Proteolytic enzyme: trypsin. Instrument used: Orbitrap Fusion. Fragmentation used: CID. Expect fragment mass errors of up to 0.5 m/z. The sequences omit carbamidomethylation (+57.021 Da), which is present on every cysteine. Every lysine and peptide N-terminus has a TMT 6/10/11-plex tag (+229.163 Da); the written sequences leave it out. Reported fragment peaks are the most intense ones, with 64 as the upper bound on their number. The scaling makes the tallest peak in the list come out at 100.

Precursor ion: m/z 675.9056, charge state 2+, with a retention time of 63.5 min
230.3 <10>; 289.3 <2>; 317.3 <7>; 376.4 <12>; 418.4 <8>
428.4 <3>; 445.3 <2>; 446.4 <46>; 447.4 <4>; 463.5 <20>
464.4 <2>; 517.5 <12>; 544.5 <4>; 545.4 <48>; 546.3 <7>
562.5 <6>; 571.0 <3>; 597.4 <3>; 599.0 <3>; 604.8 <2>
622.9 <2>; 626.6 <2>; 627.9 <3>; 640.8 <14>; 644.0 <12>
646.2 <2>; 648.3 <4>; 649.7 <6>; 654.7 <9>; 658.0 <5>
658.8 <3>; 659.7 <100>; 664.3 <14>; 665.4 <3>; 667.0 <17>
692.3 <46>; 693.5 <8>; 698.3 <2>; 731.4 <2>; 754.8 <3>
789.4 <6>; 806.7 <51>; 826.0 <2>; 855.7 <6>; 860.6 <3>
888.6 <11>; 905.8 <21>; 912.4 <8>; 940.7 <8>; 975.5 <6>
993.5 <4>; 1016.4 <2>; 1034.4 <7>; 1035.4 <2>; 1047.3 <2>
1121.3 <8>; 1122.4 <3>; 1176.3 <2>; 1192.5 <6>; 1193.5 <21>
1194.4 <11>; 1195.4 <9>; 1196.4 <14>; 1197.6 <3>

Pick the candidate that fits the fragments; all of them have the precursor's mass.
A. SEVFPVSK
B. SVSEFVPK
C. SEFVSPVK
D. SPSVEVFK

(A)
Matched b and y ions per candidate: 15 for A, 5 for B, 9 for C and 6 for D.

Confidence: firm
Labelled peaks: 289.3 [a1] | 317.3 [b1] | 376.4 [y1] | 418.4 [a2] | 428.4 [b2-H2O] | 445.3 [y2-H2O] | 446.4 [b2] | 447.4 [b2 M+1] | 463.5 [y2] | 464.4 [y2 M+1] | 517.5 [a3] | 544.5 [y3-H2O] | 545.4 [b3] | 546.3 [b3 M+1] | 562.5 [y3] | 659.7 [y4] | 667.0 [precursor-H2O++] | 692.3 [b4] | 693.5 [b4 M+1] | 806.7 [y5] | 888.6 [b6] | 905.8 [y6] | 975.5 [b7]